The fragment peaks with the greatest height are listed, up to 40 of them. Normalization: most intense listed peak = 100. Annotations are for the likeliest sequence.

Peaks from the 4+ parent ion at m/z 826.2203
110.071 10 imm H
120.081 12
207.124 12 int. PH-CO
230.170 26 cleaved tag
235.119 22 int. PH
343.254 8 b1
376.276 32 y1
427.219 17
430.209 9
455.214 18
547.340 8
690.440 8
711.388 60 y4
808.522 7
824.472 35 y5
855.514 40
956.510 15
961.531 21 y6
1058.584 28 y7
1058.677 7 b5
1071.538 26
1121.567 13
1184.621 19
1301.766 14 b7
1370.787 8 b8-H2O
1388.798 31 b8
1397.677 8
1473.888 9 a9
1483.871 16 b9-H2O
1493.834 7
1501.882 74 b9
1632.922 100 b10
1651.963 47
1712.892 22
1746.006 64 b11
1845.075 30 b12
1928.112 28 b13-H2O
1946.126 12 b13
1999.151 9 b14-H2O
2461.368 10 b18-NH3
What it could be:
1. (+229.16)-INK(+229.16)LMNESLMLVTALNPHIGYDK(+229.16), 0.99
Calculated mass: 3300.8547 Da
Precursor error: -0.8 ppm
Bond coverage: 14 of 22
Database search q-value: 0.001
From protein: Fumarate hydratase, mitochondrial (FH, P07954)
Protein's organism: Homo sapiens
Measured neutral mass: 3300.852 Da
Stretches of unproven order: N2-M5, N6-E7, A14-N16, G20-D22

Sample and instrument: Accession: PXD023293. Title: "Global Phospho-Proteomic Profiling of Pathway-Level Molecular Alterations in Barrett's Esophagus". The sample analysed here came from Homo sapiens. Pilot study mapping proteome and phosphoproteome changes in Barrett's esophagus lesions versus paired adjacent normal squamous tissue and biopsies from non-Barrett's patients. Two cohorts of ten biopsies each (discovery, deeply fractionated; validation, shallow) were TMT-multiplexed, with phosphopeptide enrichment. Experimental condition: material: esophageal biopsy; multiplexed: Barrett's esophagus, paired adjacent normal and non-Barrett's control biopsies. Cleaved with trypsin. The mass spectrometer was Q Exactive HF-X. The software merged each recognised isotope cluster into one peak at charge 1.